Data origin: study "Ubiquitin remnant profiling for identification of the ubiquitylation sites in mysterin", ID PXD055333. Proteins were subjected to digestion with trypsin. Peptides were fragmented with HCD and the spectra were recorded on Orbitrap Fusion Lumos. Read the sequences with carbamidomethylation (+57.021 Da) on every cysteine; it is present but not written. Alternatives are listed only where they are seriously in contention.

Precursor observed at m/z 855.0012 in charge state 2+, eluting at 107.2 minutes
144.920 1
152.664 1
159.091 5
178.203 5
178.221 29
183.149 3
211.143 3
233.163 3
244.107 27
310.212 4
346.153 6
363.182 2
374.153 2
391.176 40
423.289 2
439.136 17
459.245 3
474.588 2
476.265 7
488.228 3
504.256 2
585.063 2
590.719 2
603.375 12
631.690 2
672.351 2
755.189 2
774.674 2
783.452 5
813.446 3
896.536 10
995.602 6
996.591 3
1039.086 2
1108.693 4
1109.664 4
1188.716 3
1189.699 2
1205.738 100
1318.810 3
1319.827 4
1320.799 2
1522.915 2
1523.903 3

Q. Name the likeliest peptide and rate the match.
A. WGFIPLVIYLGFKR - very strong

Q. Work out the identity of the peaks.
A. y6 = 783.452, y7 = 896.536, y8 = 995.602, y9 = 1108.693, y10 = 1205.738, y10²⁺ = 603.375, y11 = 1318.810, y13 = 1522.915, b2 = 244.107, b3 = 391.176, b4 = 504.256, y10-NH3 = 1188.716, a3 = 363.182, a4 = 476.265, internal-IP-CO = 183.149, internal-IP = 211.143, internal-PLV = 310.212, imm(W) = 159.091